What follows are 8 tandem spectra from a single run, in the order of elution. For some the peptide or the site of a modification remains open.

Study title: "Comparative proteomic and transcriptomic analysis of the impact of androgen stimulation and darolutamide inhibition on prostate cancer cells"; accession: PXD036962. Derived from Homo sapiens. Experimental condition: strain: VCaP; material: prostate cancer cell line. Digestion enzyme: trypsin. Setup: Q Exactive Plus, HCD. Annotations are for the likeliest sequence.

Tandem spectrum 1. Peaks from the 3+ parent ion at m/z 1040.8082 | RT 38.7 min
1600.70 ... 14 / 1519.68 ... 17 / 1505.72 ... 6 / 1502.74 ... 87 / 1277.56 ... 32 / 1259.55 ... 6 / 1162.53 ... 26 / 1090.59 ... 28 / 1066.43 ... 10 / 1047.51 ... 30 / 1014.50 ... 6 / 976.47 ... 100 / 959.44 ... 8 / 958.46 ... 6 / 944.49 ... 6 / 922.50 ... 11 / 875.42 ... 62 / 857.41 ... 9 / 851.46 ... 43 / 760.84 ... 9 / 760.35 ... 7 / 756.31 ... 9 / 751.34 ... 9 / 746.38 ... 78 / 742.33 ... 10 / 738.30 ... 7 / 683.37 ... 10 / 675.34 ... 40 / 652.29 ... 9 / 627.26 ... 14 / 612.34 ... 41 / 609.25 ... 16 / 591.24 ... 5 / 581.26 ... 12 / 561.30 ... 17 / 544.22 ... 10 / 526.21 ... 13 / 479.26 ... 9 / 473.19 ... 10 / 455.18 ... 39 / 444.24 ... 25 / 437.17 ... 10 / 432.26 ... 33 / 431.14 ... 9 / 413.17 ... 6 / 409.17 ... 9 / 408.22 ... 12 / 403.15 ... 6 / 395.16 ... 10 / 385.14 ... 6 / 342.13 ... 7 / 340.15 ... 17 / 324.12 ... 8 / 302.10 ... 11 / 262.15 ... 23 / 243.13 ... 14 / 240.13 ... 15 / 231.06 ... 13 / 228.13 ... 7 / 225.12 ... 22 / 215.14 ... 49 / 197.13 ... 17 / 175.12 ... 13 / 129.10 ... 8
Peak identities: nothing assigned
Best match: unassigned

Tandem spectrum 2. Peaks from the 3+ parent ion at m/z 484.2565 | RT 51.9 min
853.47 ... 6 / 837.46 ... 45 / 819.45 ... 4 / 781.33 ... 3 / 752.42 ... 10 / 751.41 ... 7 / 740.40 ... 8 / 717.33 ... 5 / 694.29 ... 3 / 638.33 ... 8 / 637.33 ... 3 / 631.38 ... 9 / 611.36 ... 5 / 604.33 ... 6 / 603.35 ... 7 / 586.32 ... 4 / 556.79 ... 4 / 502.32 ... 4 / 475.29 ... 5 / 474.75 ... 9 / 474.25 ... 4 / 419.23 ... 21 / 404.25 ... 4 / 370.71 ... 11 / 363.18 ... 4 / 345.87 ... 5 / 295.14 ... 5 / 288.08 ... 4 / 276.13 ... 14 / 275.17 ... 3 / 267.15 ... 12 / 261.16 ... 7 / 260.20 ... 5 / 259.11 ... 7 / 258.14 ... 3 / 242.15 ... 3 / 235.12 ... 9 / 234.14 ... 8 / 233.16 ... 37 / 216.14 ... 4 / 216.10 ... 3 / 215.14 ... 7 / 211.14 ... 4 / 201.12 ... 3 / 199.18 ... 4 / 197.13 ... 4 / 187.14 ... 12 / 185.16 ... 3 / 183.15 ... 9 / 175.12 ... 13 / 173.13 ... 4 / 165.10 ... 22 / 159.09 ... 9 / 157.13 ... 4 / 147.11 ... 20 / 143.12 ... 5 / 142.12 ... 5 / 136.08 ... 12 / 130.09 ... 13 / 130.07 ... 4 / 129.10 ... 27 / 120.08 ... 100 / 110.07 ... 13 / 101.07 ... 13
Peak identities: nothing assigned
Best match: unknown

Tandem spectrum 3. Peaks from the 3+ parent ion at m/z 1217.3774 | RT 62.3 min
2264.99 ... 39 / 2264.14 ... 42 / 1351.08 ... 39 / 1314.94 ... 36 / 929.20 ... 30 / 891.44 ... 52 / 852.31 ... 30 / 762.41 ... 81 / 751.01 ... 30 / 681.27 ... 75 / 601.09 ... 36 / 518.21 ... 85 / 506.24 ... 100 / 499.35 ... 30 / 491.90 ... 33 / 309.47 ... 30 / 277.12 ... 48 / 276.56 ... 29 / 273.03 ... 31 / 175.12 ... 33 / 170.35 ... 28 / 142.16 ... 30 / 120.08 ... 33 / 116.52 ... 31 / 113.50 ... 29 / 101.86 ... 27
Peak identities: nothing assigned
Best match: unassigned

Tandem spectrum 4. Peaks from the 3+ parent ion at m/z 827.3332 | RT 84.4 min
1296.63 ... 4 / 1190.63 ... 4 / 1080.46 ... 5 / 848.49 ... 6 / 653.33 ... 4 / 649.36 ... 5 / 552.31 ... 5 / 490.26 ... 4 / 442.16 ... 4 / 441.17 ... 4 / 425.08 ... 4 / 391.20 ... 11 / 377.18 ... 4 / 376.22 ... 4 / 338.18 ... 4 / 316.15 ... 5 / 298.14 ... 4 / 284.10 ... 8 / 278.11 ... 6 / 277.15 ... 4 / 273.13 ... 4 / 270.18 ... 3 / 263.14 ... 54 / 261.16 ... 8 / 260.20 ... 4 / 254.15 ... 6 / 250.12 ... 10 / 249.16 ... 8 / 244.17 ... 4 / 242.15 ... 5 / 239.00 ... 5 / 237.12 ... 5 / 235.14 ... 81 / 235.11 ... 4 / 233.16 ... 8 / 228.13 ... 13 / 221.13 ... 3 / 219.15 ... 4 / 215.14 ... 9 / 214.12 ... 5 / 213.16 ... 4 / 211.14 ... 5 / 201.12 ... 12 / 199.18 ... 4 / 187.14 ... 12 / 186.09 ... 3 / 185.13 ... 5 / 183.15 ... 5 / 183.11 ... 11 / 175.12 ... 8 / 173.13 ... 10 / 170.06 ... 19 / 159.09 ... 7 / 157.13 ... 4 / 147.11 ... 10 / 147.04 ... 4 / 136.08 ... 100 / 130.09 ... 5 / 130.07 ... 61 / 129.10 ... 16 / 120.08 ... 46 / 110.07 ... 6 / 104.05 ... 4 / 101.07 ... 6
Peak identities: nothing assigned
Best match: unassigned

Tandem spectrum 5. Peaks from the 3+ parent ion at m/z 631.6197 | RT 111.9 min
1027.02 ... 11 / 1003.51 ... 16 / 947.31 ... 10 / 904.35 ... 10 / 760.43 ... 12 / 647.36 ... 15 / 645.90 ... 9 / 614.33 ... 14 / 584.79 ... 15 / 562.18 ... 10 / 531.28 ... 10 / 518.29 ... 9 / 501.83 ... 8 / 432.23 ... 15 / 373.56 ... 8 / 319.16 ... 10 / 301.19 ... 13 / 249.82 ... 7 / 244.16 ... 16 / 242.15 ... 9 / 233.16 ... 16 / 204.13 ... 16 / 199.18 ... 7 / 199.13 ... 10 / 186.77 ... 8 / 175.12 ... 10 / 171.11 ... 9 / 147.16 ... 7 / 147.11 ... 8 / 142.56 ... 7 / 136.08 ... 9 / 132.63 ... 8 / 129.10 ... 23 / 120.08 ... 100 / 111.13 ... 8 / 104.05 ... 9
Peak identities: nothing assigned
Best match: unassigned

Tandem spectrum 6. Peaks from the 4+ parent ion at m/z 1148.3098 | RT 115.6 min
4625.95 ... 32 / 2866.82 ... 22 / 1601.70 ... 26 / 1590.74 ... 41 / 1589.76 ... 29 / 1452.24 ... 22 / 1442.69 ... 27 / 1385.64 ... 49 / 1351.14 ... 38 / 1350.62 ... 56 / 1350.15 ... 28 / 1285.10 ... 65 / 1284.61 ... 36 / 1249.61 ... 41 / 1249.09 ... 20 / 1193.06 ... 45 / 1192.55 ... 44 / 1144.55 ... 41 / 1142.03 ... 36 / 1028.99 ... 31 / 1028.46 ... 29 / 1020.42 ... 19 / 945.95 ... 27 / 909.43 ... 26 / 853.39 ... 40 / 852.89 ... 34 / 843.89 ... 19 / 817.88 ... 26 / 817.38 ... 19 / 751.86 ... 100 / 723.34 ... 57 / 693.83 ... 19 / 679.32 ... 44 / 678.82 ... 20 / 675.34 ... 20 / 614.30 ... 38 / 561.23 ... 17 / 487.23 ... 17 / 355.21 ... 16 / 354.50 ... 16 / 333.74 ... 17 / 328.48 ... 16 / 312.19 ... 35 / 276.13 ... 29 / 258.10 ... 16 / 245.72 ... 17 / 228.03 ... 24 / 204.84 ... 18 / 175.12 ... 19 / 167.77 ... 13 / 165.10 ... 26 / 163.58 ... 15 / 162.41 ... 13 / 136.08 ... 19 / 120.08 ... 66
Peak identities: nothing assigned
Best match: no confident match

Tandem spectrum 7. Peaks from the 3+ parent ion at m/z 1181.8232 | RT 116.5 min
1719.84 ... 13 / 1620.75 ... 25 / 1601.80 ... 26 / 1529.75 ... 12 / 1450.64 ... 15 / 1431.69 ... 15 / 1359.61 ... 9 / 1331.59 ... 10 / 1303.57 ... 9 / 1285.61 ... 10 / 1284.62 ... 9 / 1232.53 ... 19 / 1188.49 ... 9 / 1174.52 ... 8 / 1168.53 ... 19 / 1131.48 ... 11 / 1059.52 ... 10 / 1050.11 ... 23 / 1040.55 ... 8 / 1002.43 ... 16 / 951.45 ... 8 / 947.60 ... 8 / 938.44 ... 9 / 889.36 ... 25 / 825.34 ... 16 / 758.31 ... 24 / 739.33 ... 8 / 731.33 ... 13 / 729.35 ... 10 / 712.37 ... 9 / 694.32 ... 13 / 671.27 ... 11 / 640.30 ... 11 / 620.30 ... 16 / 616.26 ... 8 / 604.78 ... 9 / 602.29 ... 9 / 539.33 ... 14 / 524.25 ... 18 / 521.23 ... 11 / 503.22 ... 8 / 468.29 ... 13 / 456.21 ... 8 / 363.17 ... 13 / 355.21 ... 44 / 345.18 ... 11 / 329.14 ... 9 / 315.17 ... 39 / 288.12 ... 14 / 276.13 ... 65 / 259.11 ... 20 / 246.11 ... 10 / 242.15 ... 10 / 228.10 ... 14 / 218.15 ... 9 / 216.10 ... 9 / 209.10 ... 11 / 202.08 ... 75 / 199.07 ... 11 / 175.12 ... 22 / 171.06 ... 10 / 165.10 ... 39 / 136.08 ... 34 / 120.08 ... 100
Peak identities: nothing assigned
Best match: unidentified

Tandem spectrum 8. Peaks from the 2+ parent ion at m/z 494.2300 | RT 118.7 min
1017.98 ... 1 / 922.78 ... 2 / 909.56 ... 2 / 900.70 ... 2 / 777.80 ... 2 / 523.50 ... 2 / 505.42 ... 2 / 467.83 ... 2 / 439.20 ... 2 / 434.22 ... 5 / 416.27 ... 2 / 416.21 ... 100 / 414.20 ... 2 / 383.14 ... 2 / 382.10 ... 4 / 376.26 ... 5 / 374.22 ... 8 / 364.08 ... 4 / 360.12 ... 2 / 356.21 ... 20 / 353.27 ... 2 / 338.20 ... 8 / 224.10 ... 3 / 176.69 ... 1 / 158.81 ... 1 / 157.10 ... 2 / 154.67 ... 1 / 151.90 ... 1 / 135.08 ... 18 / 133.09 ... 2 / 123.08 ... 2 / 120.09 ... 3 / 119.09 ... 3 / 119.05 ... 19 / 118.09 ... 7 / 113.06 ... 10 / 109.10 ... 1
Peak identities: nothing assigned
Best match: unknown